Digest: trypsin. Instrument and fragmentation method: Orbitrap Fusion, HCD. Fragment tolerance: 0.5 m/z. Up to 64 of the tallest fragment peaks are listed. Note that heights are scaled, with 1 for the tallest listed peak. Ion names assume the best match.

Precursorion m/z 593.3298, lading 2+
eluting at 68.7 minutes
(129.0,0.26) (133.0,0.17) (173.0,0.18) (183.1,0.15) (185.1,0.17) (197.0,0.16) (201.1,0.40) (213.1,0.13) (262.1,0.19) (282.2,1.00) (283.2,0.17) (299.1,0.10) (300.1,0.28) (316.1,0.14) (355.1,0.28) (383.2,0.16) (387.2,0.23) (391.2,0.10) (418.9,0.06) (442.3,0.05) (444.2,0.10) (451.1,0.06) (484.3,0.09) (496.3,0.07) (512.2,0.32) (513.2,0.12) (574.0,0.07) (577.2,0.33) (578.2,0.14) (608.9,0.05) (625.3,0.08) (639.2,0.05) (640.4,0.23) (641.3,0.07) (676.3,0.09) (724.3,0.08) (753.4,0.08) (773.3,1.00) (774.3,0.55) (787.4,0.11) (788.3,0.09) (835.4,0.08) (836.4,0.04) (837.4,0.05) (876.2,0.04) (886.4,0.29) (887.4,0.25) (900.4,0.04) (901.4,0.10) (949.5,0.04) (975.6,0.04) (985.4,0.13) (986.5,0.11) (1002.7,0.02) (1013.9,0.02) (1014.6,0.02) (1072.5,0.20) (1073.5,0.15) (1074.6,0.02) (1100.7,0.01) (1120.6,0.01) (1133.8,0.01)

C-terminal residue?
D, that is, aspartate.

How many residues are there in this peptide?
It contains 10 residues.

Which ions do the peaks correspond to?
b(3)-H2O 282.2, y(6) 773.3, y(6) isotope 774.3, b(2) 201.1, y(4) 577.2, y(7) 886.4, b(3) 300.1, y(6)(2+) 387.2, y(9) 1072.5, y(2) 262.1, a(2) 173.0, b(2)-H2O 183.1, y(9) isotope 1073.5, y(4) isotope 578.2, y(8) 985.4, y(3) 391.2, y(7)(2+) 444.2, y(8)-H2O(2+) 484.3, y(5) 676.3

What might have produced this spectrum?
LSVLPVWEKD, probability 0.99

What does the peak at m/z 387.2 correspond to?
What appears at m/z 387.2 is y(6)(2+), namely the last 6 residues (PVWEKD), charge 2+.

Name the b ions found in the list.
b2 and b3.